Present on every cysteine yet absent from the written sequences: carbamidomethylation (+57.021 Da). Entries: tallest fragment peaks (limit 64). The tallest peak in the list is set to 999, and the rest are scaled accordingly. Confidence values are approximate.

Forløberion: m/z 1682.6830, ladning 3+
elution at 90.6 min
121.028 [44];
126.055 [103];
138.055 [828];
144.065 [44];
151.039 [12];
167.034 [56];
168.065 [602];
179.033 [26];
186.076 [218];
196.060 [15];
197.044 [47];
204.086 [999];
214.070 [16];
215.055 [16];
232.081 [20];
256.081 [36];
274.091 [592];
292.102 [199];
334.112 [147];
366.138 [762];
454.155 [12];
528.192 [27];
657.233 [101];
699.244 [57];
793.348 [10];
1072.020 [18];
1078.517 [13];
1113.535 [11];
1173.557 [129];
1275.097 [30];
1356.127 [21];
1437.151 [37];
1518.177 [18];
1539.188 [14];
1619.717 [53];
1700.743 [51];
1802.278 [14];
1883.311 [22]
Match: no peptide assigned

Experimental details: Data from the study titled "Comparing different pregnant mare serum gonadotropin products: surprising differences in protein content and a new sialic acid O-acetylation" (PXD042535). This sample is of Equus caballus origin. Sample details: material: pregnant mare serum gonadotropin product; product: company D. The digest was prepared with trypsin. Measured on Q Exactive.